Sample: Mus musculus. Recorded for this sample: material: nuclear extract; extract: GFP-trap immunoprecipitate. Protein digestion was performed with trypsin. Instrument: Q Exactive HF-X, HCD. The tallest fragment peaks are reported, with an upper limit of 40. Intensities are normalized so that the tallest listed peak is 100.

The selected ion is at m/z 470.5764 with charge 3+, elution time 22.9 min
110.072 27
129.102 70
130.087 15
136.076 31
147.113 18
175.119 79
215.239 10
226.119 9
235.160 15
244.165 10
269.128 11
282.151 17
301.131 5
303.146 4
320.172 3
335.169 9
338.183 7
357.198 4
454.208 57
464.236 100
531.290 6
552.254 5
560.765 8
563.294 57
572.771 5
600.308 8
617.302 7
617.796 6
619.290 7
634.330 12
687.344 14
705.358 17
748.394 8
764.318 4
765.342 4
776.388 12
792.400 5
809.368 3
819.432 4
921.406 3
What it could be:
* RLSSSSSAAPQYR [99%]
PTMs: none | Theoretical neutral mass: 1408.7059 Da | Share of listed intensity explained: 56% | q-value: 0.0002 | Source protein: Protein Shroom3 (Shroom3, Q9QXN0) | Residues: 753-765 | Precursor neutral mass: 1408.707 Da
Fragment annotation:
110.072 27 unknown
129.102 70 unknown
130.087 15 unknown
136.076 31 immonium Y
147.113 18 unknown
175.119 79 y1
215.239 10 unknown
226.119 9 internal-PQ
235.160 15 unknown
244.165 10 unknown
269.128 11 unknown
282.151 17 y4^2
301.131 5 unknown
303.146 4 unknown
320.172 3 y2-18
335.169 9 unknown
338.183 7 y2
357.198 4 unknown
454.208 57 unknown
464.236 100 b10-17^2
531.290 6 b5
552.254 5 unknown
560.765 8 unknown
563.294 57 y4
572.771 5 unknown
600.308 8 b6-18
617.302 7 y5-17
617.796 6 unknown
619.290 7 unknown
634.330 12 y5
687.344 14 b7-18
705.358 17 b7
748.394 8 a8
764.318 4 unknown
765.342 4 unknown
776.388 12 b8
792.400 5 y7
809.368 3 unknown
819.432 4 unknown
921.406 3 unknown